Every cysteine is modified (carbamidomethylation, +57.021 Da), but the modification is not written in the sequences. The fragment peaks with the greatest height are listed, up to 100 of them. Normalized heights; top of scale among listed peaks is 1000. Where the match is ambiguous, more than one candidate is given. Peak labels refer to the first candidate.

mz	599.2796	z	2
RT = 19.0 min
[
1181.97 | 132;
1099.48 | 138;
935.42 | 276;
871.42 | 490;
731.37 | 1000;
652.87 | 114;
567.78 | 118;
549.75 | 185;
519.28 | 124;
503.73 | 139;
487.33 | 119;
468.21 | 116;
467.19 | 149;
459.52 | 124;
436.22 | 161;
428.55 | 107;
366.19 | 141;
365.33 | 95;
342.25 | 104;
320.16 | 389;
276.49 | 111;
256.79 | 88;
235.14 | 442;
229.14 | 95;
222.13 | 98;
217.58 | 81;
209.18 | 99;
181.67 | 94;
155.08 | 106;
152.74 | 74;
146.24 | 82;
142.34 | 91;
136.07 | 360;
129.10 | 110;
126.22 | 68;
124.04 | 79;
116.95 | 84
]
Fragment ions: 129.10 [y1-H2O] | 136.07 [imm. Y] | 235.14 [a2] | 320.16 [b3] | 366.19 [y6^2+] | 436.22 [y8-CH4SO^2+] | 467.19 [b4] | 468.21 [y8^2+] | 519.28 [y4] | 549.75 [y9^2+] | 731.37 [y6] | 871.42 [y8-CH4SO] | 935.42 [y8]
Rank 1: VYGM(ox)PDSERK - 99%
PTMs: oxidation on M4
Calculated mass: 1196.5496 Da
Share of listed intensity explained: 62%
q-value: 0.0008
Protein: SprE (sprE, A1E5T9)
Protein's organism: Flavobacterium johnsoniae
Precursor neutral mass: 1196.545 Da
Order taken from the database: P5-D6, S7-K10

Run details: The sample was obtained from Flavobacterium johnsoniae UW101. Recorded for this sample: strain: UW101; extract: SDS-PAGE gel bands, trypsin digest. The digesting enzyme was trypsin. Analysis was carried out on Orbitrap Fusion Lumos.